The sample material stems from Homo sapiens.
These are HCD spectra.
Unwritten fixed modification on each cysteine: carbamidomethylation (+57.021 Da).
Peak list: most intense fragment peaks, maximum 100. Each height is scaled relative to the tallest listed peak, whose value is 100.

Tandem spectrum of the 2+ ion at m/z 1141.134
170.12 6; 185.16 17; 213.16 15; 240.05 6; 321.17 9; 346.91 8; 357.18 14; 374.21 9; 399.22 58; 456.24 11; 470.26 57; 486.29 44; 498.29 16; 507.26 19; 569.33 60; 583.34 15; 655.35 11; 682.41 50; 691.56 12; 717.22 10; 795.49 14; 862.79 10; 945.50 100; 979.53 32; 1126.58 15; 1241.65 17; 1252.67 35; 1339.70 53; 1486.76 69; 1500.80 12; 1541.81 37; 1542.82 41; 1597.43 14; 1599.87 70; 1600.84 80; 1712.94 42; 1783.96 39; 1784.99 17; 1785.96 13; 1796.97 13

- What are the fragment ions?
  185.16 -> a2; 213.16 -> b2; 357.18 -> int ADVA; 399.22 -> b4; 486.29 -> y4; 498.29 -> b5; 569.33 -> b6; 682.41 -> b7; 795.49 -> b8; 945.50 -> y8; 1252.67 -> y11; 1339.70 -> y12; 1486.76 -> y13; 1599.87 -> y14; 1712.94 -> y15; 1783.96 -> y16

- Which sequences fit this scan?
  VLADVAIIFSGLHPTNFPIEK
Est. probability: 99%
Runners-up: none found

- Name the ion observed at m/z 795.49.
  The signal at m/z 795.49 is annotated b8: the first 8 residues (VLADVAII), charge 1+.